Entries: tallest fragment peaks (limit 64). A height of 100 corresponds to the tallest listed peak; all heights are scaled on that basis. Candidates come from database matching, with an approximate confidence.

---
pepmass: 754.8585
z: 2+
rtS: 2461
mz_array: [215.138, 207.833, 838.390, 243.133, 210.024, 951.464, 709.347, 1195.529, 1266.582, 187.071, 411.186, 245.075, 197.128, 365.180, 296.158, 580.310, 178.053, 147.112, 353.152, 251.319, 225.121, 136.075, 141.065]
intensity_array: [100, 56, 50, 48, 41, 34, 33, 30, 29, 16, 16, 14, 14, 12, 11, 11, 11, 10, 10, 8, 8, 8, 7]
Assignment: ELADELEENGYVK
Estimated probability: 99%
Mods: none
Molecular formula: C65H101N15O26
Source protein: Fe-S cluster assembly ATP-binding protein (RAM_14390, A0A9R0U870)
Organism: Amycolatopsis mediterranei
Residues the ladder does not order: E1-L2, D4-E5, N9-V12
Annotation: 215.138 a2, 838.390 y7, 243.133 b2, 951.464 y8, 709.347 y6, 1195.529 y10, 1266.582 y11, 187.071 internal-AD, 411.186 b4-H2O, 245.075 internal-DE, 296.158 b3-H2O, 580.310 y5, 147.112 y1, 225.121 b2-H2O, 136.075 imm. Y

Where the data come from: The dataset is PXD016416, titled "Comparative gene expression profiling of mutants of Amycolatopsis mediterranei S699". The sample was sourced from Amycolatopsis mediterranei S699. Sample conditions: material: cells. Digestion: trypsin. MS/MS acquired on Q Exactive.